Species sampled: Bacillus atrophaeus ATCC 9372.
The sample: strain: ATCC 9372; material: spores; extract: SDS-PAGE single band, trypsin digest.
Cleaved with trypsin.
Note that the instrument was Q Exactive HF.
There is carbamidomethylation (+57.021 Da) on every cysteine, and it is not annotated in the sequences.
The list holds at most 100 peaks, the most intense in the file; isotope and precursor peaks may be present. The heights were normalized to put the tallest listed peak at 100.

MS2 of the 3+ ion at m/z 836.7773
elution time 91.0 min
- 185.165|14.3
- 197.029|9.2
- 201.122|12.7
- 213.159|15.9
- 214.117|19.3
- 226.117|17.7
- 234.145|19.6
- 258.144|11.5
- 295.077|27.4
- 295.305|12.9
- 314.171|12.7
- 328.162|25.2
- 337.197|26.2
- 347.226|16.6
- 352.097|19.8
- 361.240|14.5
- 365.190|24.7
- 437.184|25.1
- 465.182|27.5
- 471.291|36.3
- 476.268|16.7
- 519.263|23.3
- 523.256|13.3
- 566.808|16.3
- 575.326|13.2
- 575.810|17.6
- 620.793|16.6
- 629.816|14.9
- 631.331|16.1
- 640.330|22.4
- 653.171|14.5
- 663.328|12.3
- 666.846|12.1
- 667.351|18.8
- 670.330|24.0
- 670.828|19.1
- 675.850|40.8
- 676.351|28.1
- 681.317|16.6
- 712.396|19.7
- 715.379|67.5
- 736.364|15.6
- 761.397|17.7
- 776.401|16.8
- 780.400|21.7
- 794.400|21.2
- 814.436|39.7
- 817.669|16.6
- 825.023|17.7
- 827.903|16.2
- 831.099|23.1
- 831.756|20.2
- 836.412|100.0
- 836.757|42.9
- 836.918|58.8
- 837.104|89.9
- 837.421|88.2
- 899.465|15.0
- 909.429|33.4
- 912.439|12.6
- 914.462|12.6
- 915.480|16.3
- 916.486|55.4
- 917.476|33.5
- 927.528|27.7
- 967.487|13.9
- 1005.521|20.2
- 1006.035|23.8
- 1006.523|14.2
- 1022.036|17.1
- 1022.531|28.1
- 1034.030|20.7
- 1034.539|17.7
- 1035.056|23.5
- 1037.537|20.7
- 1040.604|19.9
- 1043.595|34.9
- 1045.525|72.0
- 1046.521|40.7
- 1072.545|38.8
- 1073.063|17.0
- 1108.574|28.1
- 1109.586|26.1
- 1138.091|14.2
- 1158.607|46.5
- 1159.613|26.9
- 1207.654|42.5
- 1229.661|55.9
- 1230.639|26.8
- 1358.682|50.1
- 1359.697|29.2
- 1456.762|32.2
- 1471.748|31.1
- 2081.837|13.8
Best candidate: GLGHTGGTIDKLEAIEGFHVELSK [99%]
Modifications: none
Elemental formula: C111H178N30O36
Calculated monoisotopic mass: 2507.3020 Da
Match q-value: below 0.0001
Neutral mass: 2507.310 Da
Order taken from the database: G1-H4, G7-T8, G17-F18, S23-K24
Fragment matches: y2+ = 234.145; y3+ = 347.226; y4+ = 476.268; y5+ = 575.326; y6+ = 712.396; y8+ = 916.486; y9+ = 1045.525; y10+ = 1158.607; y11+ = 1229.661; y12+ = 1358.682; y13+ = 1471.748; y19++ = 1022.036; y20++ = 1072.545; b4+ = 365.190; b6+ = 523.256; b8+ = 681.317; b9+ = 794.400; b10+ = 909.429; b11+ = 1037.537; b11++ = 519.263; b12++ = 575.810; b13++ = 640.330; b14++ = 675.850; b19++ = 967.487; b22++ = 1138.091; y8-NH3+ = 899.465; b8-H2O+ = 663.328; b9-H2O+ = 776.401; b12-H2O++ = 566.808; b13-H2O++ = 631.331; b14-H2O++ = 666.846; a4+ = 337.197; precursor-NH3+++ = 831.099; int(LEA) = 314.171; b14-H2O++ isotope = 667.351; b14++ isotope = 676.351; y19++ isotope = 1022.531; y9+ isotope = 1046.521; y10+ isotope = 1159.613